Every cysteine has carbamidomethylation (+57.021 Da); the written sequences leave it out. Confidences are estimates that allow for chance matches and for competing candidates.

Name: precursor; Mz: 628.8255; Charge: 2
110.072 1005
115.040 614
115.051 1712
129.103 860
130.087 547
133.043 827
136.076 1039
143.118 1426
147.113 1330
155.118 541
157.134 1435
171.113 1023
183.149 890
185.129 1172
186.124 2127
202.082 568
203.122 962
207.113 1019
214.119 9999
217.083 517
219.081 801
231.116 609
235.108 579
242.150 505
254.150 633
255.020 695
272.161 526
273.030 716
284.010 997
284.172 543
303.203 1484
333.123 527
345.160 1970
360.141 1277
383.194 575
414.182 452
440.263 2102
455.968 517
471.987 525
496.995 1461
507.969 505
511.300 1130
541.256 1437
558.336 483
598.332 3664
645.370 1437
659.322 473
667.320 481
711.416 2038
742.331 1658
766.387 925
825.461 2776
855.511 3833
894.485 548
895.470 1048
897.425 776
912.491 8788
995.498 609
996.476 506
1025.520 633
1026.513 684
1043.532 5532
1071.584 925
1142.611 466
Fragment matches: [(110.07, "imm. H"), (115.05, "b1+"), (129.10, "y1-H2O+"), (130.09, "y1-NH3+"), (147.11, "y1+"), (186.12, "a2+"), (202.08, "internal SN"), (203.12, "internal VM-CO"), (214.12, "b2+"), (219.08, "internal MS"), (231.12, "internal VM"), (254.15, "internal LSA-H2O"), (272.16, "internal LSA"), (303.20, "y3+"), (333.12, "internal MSN"), (345.16, "b3+"), (414.18, "b4-H2O+"), (440.26, "y4+"), (511.30, "y5+"), (598.33, "y6+"), (659.32, "b6+"), (711.42, "y7+"), (825.46, "y8+"), (894.49, "y9-H2O+"), (895.47, "y9-NH3+"), (912.49, "y9+"), (1025.52, "y10-H2O+"), (1026.51, "y10-NH3+"), (1043.53, "y10+"), (1142.61, "y11+")]
Sequence: [Carbamyl]-AVMSNLSAHGVK (confidence 99%)
Intensity explained: 63%
Species: Homo sapiens

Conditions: Derived from Homo sapiens. Sample conditions: strain: HEK293T; material: cells; method: Q Exactive, data-dependent MS/MS. Digestion enzyme: trypsin. Acquired with HCD fragmentation.